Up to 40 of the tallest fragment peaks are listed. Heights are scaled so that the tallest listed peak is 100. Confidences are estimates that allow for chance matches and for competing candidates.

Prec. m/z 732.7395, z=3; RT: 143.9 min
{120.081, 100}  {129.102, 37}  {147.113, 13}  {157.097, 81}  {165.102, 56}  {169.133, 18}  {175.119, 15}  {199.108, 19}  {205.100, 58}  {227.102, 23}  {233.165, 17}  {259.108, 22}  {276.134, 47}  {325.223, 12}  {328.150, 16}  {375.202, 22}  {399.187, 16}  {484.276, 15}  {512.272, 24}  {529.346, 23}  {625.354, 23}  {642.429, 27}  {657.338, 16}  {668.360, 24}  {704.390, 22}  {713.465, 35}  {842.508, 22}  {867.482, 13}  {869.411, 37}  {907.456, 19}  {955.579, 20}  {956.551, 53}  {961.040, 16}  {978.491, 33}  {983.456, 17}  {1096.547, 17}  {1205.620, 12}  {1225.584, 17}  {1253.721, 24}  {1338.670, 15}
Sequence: FQPVKVDEPSINEALQILR
P(correct): 0.90
Runners-up: none found
PTMs: none | Elemental formula: C99H162N26O30 | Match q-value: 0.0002 | Residues whose order the peaks leave open: F1-Q2, P3-E8, P9-I11, Q16-L18
Fragment assignments: 175.119 = y1; 529.346 = y4; 642.429 = y5; 713.465 = y6; 842.508 = y7; 956.551 = y8; 1253.721 = y11; 961.040 = y17 2+; 276.134 = b2; 259.108 = b2-NH3; 325.223 = internal PVK; 668.360 = internal PVKVDE; 120.081 = imm(F)

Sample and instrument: Metaproteogenomic study of filamentous chemosynthetic microbial biofilms at a shallow-water CO2/H2S gas vent, comparing a young biofilm (grown 4 days on glass slides) with an established filament community on rocks. One sample of each stage was analysed by label-free metaproteomics, with metagenomes used for protein identification. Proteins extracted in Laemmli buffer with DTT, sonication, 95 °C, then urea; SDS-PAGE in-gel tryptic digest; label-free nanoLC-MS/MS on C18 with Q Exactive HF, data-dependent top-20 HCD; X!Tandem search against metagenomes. Experimental condition: organism: microbial mat metagenome (Epsilon- and Gammaproteobacteria); material: filamentous microbial biofilm; setting: shallow-water marine gas vent, about 3 m depth; extract: total protein, Laemmli buffer and urea, in-gel trypsin digest; method: label-free nanoLC-MS/MS, C18, Q Exactive HF, data-dependent acquisition. Proteolytic enzyme: trypsin.